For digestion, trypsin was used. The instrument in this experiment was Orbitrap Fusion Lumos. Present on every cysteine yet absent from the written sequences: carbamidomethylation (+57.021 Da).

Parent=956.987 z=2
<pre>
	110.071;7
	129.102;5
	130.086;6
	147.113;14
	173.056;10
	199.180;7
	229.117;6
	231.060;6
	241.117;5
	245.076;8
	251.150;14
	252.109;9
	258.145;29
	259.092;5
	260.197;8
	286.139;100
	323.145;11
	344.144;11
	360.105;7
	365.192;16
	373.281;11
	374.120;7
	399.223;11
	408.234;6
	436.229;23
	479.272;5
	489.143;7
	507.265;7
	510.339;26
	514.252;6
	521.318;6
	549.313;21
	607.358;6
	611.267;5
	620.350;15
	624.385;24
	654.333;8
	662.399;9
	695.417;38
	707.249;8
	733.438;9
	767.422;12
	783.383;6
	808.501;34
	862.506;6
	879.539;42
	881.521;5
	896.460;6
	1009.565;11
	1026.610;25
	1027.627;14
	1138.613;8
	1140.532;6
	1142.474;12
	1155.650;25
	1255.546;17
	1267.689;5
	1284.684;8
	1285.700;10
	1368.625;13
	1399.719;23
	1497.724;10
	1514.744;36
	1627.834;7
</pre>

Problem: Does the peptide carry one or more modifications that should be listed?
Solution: No, none.

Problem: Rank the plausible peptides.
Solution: DGLLDDEEFALANHLIK
Probability: 99%

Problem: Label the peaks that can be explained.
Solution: {"y1": 147.113, "y2": 260.197, "y3": 373.281, "y4": 510.339, "y5": 624.385, "y6": 695.417, "y7": 808.501, "y8": 879.539, "y9": 1026.610, "y10": 1155.650, "y11": 1284.684, "y12": 1399.719, "y13": 1514.744, "y14": 1627.834, "b2": 173.056, "b3": 286.139, "b4": 399.223, "b5": 514.252, "y1-18": 129.102, "y1-17": 130.086, "y5-17": 607.358, "y8-17": 862.506, "y13-17": 1497.724, "b6-18": 611.267, "a3": 258.145, "LD internal": 229.117, "DD internal": 231.060, "DE internal": 245.076, "HL internal": 251.150, "NH internal": 252.109, "EE internal": 259.092, "ANH internal": 323.145, "LDD internal": 344.144, "DDE internal": 360.105, "NHL internal": 365.192, "DEE internal": 374.120, "LANH internal": 436.229, "DDEE internal": 489.143, "imm. H": 110.071}

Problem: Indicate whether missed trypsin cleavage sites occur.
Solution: No.

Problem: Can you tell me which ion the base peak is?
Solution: The signal at m/z 286.139 is annotated b3: the first 3 residues (DGL), charge 1+.

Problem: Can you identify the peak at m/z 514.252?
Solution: For m/z 514.252, the assignment is b5: the first 5 residues (DGLLD), charge 1+.

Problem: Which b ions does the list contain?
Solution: b2, b3, b4 and b5.